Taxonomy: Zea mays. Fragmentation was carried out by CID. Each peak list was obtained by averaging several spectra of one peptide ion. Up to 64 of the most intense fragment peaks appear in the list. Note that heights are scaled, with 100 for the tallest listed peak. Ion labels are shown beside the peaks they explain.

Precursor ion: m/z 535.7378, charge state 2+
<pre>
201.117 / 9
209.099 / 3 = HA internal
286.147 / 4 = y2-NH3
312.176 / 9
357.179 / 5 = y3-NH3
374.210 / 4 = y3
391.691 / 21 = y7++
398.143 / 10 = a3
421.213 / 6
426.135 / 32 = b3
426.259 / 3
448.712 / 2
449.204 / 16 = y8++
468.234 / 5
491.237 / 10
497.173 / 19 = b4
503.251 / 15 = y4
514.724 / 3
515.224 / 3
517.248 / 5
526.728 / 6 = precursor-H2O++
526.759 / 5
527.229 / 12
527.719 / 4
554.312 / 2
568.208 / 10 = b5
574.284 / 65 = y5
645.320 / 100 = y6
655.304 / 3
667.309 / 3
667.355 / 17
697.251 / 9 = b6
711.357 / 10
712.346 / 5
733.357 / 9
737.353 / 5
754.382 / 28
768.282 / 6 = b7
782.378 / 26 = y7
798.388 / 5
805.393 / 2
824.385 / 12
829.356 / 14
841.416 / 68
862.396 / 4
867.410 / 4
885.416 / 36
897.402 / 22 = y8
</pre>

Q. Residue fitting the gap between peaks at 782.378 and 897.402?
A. The gap is 115.024, which matches aspartate (D), residue mass 115.027.

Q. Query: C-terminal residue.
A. It is arginine (R).

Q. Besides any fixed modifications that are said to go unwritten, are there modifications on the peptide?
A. Yes. On the peptide: acetylation on the N-terminus.

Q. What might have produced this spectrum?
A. [Acetyl]-MDHAAEAQR
Chance of being right: 99%
Also possible: n/a

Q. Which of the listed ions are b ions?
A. b3, b4, b5, b6 and b7.

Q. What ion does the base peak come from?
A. The ion observed at m/z 645.320 is y6. It represents the last 6 residues (AAEAQR), charge 1+.